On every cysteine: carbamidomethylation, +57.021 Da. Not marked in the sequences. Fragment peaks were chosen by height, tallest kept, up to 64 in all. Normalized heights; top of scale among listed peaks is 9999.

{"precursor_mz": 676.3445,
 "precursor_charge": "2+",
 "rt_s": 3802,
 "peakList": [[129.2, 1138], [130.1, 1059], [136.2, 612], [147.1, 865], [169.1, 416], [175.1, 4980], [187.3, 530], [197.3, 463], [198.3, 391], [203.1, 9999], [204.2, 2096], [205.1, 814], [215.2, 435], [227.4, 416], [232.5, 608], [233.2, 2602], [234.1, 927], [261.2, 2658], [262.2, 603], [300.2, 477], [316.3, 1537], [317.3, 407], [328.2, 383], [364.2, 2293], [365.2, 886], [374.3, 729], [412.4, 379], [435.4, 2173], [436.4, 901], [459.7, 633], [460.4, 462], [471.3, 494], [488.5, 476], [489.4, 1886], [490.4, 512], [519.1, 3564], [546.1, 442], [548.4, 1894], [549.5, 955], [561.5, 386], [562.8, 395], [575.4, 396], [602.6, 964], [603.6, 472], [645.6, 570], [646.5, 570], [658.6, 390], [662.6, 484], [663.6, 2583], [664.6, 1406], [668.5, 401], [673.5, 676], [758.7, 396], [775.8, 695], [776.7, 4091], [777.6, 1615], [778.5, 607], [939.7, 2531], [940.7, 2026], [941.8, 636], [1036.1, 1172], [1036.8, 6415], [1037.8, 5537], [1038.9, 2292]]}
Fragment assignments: y1 147.1, y3 364.2, y4 435.4, y5 548.4, y6 663.6, y7 776.7, y8 939.7, y9 1036.8, y9^2 519.1, y10^2 575.4, b2 203.1, b3 316.3, y1-18 129.2, y2-17 187.3, y6-17 646.5, a2 175.1, imm(Y) 136.2, y6 13C 664.6, y7 13C 777.6
Best match: MAIPYLN(deam)LACGK (confidence 98%)
Mods: deamidation on N7
Molecular formula: C60H98N14O17S2
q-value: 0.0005
Observed mass: 1350.674 Da
Residues the ladder does not order: M1-A2, C10-G11

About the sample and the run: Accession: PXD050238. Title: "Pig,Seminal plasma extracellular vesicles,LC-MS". Biological source: Sus scrofa domesticus. The digesting enzyme was trypsin. Measured on Orbitrap Fusion (HCD). Low-resolution MS/MS; allow 0.5 m/z on fragment masses.